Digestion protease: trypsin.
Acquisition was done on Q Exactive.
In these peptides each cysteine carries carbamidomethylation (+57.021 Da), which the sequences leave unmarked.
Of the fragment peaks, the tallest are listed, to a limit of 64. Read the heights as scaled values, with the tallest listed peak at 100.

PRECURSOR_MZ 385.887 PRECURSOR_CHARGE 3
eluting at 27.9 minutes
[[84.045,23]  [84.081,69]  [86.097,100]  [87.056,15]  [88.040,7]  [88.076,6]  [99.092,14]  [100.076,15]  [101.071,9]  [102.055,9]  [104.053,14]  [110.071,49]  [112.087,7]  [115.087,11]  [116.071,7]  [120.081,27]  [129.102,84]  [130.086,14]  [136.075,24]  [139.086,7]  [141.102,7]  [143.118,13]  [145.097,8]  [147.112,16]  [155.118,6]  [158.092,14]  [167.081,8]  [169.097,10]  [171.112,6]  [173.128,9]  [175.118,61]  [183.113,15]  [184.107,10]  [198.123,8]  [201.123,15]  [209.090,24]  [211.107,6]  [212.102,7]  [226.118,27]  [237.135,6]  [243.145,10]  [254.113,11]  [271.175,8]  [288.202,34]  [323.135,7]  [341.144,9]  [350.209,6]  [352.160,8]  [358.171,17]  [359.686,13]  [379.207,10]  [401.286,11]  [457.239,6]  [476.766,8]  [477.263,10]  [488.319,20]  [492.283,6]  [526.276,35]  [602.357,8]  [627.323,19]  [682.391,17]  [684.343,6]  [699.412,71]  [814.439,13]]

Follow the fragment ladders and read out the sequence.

The precursor's neutral mass is 1154.639 Da, given m/z 385.887 and charge 3+.

y series read C-terminus first; origin at water plus a proton (19.018):
y1 175.118: +156.100 = R
y2 288.202: +113.084 = L/I
y3 401.286: +113.084 = L/I
y4 488.319: +87.033 = S
y5 602.357: +114.038 = N
y6 699.412: +97.055 = P
y7 814.439: +115.027 = D
Difference between MH+ and the last y ion: 341.21 = an unread stretch

These steps get as far as [341.21]DPNSLLR, leaving the gaps open. Read L as L or I.

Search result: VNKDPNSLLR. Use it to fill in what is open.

341.21 = VNK (calculated 341.206)
Its calculated mass is 1154.641 Da, and the precursor gives 1154.639.

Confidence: 0.99
Fragment matches: imm K-NH3 = 84.081 | imm L/I = 86.097 | imm N = 87.056 | imm D = 88.040 | imm R-NH3 = 112.087 | y1-NH3 = 158.092 | y1 = 175.118 | y2-NH3 = 271.175 | y2 = 288.202 | y6 2+ = 350.209 | int. NKD = 358.171 | y3 = 401.286 | b4 = 457.239 | y4 = 488.319 | y5 = 602.357 | y6-NH3 = 682.391 | y6 = 699.412 | y7 = 814.439